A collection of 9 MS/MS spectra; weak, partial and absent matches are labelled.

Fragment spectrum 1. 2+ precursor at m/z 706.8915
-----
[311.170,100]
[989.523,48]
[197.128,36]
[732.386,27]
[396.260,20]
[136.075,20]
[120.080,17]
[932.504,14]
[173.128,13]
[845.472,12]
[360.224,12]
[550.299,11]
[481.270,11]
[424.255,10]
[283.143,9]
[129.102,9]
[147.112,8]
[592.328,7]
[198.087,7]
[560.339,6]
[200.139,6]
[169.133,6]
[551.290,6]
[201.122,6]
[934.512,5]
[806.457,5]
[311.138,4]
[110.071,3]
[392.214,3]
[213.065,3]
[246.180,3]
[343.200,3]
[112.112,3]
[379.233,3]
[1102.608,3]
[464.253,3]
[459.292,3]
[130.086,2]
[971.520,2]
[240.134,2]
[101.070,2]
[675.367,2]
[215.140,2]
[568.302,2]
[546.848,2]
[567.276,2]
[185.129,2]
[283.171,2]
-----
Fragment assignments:
147.112  y(1)
246.180  y(2)
360.224  y(3)
459.292  y(4)
560.339  y(5)
675.367  y(6)
732.386  y(7)
845.472  y(8)
932.504  y(9)
989.523  y(10)
1102.608  y(11)
197.128  b(2)
311.170  b(3)
424.255  b(4)
481.270  b(5)
568.302  b(6)
129.102  y(1)-18
130.086  y(1)-17
343.200  y(3)-17
971.520  y(10)-18
464.253  b(5)-17
550.299  b(6)-18
112.112  a(1)
169.133  a(2)
396.260  a(4)
173.128  SL-28 internal
201.122  SL internal
Peptide candidates: {"[+26.0157]-IGNLGSLGDTVNVK": "85%", "other": "15%"}

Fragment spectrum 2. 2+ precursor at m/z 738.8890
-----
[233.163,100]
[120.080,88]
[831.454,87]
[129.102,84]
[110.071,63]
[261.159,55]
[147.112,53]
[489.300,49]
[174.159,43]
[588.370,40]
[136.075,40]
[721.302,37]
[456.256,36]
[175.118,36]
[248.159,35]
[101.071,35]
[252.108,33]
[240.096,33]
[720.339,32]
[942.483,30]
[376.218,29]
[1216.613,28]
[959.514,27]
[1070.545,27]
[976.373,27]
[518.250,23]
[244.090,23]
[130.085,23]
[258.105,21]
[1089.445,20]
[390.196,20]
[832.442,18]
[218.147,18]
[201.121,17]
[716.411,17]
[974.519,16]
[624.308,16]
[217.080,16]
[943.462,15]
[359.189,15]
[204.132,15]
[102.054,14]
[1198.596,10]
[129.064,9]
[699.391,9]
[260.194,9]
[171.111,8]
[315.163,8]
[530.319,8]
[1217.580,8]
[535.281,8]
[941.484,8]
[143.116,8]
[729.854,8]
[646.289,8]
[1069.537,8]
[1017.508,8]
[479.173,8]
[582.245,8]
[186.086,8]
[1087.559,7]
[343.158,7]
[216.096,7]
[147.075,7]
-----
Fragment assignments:
147.112  y(1)
248.159  y(2)
376.218  y(3)
489.300  y(4)
588.370  y(5)
831.454  y(7)
959.514  y(8)
1087.559  y(9)
1216.613  y(10)
261.159  b(2)
390.196  b(3)
129.102  y(1)-18
130.085  y(1)-17
359.189  y(3)-17
942.483  y(8)-17
1070.545  y(9)-17
535.281  y(9)-18(2+)
1198.596  y(10)-18
233.163  a(2)
216.096  QN[+0.9840]-28 internal
240.096  EQ-18 internal
244.090  QN[+0.9840] internal
258.105  EQ internal
343.158  N[+0.9840]QV internal
101.071  immonium Q
102.054  immonium E
120.080  immonium F
Peptide candidates: {"FLEQQN[+0.9840]QVLQTK": "85%", "FLEQQNQ[+0.9840]VLQTK": "15%"}
Positional isomers that this scan does not fully resolve.

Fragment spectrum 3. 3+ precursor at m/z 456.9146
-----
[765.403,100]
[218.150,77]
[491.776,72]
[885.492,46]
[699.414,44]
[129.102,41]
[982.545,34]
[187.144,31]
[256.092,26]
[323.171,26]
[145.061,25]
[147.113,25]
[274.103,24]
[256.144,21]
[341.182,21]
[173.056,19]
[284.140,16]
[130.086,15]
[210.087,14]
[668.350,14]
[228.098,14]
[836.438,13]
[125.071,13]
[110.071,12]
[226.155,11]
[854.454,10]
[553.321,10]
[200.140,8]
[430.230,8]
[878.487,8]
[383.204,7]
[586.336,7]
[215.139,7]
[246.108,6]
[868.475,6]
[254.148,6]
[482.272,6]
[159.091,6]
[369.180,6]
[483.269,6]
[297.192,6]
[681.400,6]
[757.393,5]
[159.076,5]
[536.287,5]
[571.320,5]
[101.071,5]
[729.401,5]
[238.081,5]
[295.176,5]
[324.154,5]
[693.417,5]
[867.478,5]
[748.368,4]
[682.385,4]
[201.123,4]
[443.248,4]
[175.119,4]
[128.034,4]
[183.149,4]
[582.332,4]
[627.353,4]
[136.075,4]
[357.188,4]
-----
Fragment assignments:
147.113  y(1)
218.150  y(2)
430.230  y(4)
586.336  y(5)
699.414  y(6)
885.492  y(7)
443.248  y(7)(2+)
982.545  y(8)
491.776  y(8)(2+)
627.353  y(11)(2+)
173.056  b(2)
274.103  b(3)
129.102  y(1)-18
130.086  y(1)-17
200.140  y(2)-18
201.123  y(2)-17
681.400  y(6)-18
682.385  y(6)-17
867.478  y(7)-18
256.092  b(3)-18
369.180  b(4)-18
145.061  a(2)
246.108  a(3)
159.076  GT internal
187.144  TL-28 internal
215.139  TL internal
256.144  PW-28 internal
284.140  PW internal
482.272  LRPD internal
553.321  PWLR internal
765.403  PWLRPD internal
159.091  immonium W
Peptide candidates: {"N[+0.9840]GTLPWLRPDAK": "99%"}

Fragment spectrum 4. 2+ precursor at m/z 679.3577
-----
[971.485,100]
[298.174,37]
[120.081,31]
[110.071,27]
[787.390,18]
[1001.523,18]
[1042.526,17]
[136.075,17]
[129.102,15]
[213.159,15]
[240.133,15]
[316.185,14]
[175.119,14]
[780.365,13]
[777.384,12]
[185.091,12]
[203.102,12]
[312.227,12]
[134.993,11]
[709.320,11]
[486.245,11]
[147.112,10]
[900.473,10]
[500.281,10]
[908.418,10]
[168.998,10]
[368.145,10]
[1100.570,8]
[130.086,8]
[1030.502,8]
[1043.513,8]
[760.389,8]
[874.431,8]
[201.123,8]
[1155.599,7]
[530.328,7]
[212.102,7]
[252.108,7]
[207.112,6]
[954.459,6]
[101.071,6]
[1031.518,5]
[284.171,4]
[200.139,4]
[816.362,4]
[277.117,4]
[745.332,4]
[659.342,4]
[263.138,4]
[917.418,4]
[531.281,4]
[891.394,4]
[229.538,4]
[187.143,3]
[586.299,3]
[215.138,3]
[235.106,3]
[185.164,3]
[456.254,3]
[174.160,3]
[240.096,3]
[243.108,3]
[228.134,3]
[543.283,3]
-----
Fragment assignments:
147.112  y(1)
745.332  y(7)
917.418  y(9)
1030.502  y(10)
228.134  b(2)
129.102  y(1)-18
130.086  y(1)-17
101.071  a(1)
200.139  a(2)
Peptide candidates: {"QVVLTAGPGEEEK picked at isotope +1": "75%", "other": "25%"}

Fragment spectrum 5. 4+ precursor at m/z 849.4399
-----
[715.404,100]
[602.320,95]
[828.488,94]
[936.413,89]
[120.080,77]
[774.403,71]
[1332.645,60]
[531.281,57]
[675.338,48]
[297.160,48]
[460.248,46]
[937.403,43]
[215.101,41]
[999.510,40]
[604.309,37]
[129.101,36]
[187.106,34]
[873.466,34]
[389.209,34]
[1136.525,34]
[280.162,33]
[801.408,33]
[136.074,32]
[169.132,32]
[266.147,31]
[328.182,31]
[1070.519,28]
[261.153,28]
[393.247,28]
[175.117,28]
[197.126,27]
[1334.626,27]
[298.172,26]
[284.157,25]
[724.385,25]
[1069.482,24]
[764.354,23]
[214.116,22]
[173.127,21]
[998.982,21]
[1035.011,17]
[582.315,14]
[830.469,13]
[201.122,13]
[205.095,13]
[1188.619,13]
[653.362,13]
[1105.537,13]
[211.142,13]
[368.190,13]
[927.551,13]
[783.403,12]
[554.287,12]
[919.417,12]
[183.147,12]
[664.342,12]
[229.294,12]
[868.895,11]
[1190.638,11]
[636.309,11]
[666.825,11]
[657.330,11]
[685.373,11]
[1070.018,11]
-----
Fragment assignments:
261.153  y(2)
389.209  y(4)
460.248  y(5)
531.281  y(6)
266.147  y(6)(2+)
602.320  y(7)
715.404  y(8)
828.488  y(9)
927.551  y(10)
998.982  y(19)(2+)
1070.018  y(21)(2+)
1105.537  y(22)(2+)
205.095  b(2)
604.309  b(7)
675.338  b(8)
774.403  b(9)
873.466  b(10)
129.101  y(1)-18
657.330  b(8)-18
999.510  b(12)-18
187.106  VS internal
214.116  NV internal
120.080  immonium F
Peptide candidates: {"FGVSAAAAVVSGPAAAAAVEEQTEFNVILAAAGANK plus a sodium ion in place of a proton (+21.982 Da), site not determined": "40%", "other": "60%"}

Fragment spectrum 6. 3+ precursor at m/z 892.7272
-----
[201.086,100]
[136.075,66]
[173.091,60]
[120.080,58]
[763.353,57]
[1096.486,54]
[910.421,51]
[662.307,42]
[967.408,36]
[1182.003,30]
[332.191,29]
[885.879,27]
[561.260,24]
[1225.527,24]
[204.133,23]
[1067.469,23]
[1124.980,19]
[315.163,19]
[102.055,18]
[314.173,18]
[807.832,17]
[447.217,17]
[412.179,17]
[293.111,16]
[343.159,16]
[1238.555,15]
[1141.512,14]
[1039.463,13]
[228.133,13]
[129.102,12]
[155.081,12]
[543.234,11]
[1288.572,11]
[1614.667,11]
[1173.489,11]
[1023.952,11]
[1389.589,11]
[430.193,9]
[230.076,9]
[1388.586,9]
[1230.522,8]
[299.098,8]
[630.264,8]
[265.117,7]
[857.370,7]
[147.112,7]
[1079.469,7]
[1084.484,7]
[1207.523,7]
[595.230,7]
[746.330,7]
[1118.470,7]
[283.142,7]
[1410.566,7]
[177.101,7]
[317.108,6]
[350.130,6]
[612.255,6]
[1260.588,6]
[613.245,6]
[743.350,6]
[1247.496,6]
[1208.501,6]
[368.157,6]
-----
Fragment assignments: -
Peptide candidates: not identified

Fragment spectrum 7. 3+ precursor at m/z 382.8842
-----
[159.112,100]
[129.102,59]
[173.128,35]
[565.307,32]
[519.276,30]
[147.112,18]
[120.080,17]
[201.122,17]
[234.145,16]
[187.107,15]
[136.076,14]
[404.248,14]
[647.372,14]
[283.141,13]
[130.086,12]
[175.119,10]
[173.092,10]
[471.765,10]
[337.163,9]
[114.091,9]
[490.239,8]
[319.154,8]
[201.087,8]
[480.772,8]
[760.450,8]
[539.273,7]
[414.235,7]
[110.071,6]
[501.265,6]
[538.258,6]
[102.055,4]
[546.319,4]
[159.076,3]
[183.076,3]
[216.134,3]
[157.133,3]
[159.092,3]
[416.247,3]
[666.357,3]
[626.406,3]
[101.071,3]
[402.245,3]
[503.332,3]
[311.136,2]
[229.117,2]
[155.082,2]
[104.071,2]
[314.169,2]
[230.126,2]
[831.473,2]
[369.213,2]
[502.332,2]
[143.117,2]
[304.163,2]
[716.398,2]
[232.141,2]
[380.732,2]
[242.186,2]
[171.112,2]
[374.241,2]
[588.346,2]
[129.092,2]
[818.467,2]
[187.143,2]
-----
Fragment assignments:
147.112  y(1)
234.145  y(2)
404.248  y(4)
519.276  y(5)
647.372  y(6)
760.450  y(7)
380.732  y(7)(2+)
416.247  y(8)(2+)
480.772  y(9)(2+)
187.107  b(2)
129.102  y(1)-18
130.086  y(1)-17
216.134  y(2)-18
501.265  y(5)-18
471.765  y(9)-18(2+)
159.112  a(2)
143.117  GL-28 internal
171.112  GL internal
173.092  EA-28 internal
173.128  LS-28 internal
183.076  EA-18 internal
201.087  EA internal
201.122  LS internal
229.117  VE internal
242.186  LK internal
314.169  EAL internal
414.235  LKN[+0.9840]G internal
102.055  immonium E
Peptide candidates: {"SVEALKN[+0.9840]GLSK": "99%"}

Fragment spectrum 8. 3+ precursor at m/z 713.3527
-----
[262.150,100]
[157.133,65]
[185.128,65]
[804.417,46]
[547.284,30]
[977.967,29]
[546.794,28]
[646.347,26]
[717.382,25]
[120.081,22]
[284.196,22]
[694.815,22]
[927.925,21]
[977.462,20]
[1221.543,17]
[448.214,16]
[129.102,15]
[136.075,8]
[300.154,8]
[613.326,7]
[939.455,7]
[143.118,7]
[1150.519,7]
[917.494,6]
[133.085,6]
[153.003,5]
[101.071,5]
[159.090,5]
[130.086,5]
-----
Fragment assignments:
262.150  y(2)
448.214  y(4)
547.284  y(5)
646.347  y(6)
717.382  y(7)
804.417  y(8)
917.494  y(9)
927.925  y(19)(2+)
977.462  y(20)(2+)
185.128  b(2)
284.196  b(3)
1150.519  b(12)
1221.543  b(13)
157.133  a(2)
977.967  y(20)(2+) iso1
Peptide candidates: {"AIVAEVNEAASGALSAVVADSR with a calcium ion in place of two protons (+37.947 Da); the site is not settled": "40%", "other": "60%"}

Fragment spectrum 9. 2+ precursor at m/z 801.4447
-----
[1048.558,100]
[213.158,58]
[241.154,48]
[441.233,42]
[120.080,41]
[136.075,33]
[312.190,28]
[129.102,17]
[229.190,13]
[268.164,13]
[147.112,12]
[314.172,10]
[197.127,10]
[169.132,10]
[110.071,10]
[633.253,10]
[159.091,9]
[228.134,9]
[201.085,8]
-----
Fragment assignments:
147.112  y(1)
1048.558  y(9)
241.154  b(2)
312.190  b(3)
441.233  b(4)
129.102  y(1)-18
213.158  a(2)
201.085  AE internal
314.172  LAE internal
136.075  immonium Y
Peptide candidates: {"[+26.0157]-TLAELPQTALDYIK": "40%", "other": "60%"}

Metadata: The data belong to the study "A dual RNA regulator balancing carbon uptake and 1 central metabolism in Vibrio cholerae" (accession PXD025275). Source organism: Vibrio cholerae O1 biovar El Tor str. N16961. Co-immunoprecipitation proteomics to identify proteins binding the small protein VcdP in Vibrio cholerae. Wild-type cells carrying an empty vector control or a SPA-tagged VcdP over-expression plasmid were pulled down with anti-FLAG antibody, in three replicates each. Sample details: material: cell lysate immunoprecipitate; genotype: wild type with empty vector control; treatment: anti-FLAG pull-down; medium: LB; time: mid-log phase. The protease here was trypsin. How were the spectra acquired? On Q Exactive Plus, using HCD.